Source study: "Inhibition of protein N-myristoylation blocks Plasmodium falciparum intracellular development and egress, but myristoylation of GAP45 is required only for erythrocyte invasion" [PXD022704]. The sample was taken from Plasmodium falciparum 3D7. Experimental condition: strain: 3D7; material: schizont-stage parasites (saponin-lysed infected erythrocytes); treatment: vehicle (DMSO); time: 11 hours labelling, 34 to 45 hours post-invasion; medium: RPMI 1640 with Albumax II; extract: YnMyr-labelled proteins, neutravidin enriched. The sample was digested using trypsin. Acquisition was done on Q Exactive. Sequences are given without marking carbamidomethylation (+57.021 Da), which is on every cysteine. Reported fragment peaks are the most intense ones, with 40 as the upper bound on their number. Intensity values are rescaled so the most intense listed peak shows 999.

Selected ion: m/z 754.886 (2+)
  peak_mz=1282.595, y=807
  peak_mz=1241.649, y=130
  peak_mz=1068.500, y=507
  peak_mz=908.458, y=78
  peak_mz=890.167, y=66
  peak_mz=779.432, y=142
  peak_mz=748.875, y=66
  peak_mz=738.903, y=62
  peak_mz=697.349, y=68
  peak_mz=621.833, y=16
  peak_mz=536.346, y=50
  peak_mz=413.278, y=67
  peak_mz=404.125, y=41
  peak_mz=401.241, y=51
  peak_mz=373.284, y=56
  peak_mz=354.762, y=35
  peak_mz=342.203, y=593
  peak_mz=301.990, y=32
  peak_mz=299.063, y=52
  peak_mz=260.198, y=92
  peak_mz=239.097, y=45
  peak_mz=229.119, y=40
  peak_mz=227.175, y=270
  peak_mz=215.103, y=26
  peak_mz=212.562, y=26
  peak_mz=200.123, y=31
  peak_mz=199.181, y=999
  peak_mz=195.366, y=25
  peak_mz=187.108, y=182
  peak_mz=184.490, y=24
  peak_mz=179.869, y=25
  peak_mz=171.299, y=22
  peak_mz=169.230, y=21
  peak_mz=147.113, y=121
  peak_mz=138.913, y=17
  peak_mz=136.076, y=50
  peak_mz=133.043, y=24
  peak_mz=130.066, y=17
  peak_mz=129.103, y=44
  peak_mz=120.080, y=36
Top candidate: LIDVCENEYLLK [99%]
Modifications: only the fixed ones; Elemental formula: C67H109N15O22S; Monoisotopic mass: 1507.7592 Da; Matched intensity: 80%; Cleavages seen: 8 of 11; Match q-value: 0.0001; Source protein: Clathrin heavy chain (PF3D7_1219100, Q8I5L6); Protein positions: 1669-1680; Precursor neutral mass: 1507.757 Da; Residues the ladder does not order: C5-E6, N7-E8
Interpreted peaks:
- a2, 199.181
- y10, 1282.595
- b3, 342.203
- y8, 1068.500
- b2, 227.175
- int DV-28, 187.108
- y6, 779.432
- y1, 147.113
- y2, 260.198
- y3, 373.284
- y4, 536.346
- immonium Y, 136.076
- y1-18, 129.103
- int CEN, 404.125
- int ID, 229.119
- int DV, 215.103
- immonium C(cam), 133.043